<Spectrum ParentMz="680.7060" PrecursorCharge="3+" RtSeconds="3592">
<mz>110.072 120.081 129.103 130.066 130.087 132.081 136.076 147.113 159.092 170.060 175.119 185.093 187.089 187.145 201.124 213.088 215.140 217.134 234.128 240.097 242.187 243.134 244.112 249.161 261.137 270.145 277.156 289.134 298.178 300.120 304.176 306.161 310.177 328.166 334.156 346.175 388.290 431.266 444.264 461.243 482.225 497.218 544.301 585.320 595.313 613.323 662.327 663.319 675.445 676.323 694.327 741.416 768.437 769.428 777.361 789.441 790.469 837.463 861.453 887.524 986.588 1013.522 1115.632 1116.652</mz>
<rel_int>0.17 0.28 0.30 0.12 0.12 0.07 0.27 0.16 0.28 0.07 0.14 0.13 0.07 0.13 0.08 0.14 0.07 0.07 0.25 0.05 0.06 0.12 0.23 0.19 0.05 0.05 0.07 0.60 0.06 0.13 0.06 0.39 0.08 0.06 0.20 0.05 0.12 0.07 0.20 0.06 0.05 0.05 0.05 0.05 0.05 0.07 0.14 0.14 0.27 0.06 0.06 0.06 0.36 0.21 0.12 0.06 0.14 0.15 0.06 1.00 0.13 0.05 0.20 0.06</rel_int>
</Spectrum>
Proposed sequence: WFYITTIEVPDSSILKK
Match probability: 99%
Modifications: none
Chemical formula: C98H150N20O27
Precursor error: -0.9 ppm
Intensity explained: 56%
Labelled peaks:
y8	887.524
a2	306.161
y1-H2O	129.103
imm. F	120.081
imm. W	159.092
y6	675.445
imm. Y	136.076
y10	1115.632
b2	334.156
y8^2+	444.264
internal YI-CO	249.161
y1	147.113
y7	790.469
internal PD	213.088
internal IT-CO	187.145
internal PDS	300.120
internal PD-CO	185.093
y9	986.588
y3	388.290
y1-NH3	130.087
internal IE	243.134
internal SI	201.124
internal IT	215.140
internal PDSSIL	613.323
internal YI	277.156
internal LK	242.187
b3	497.218

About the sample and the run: The sample was prepared from Homo sapiens. For these spectra the fragmentation method was HCD.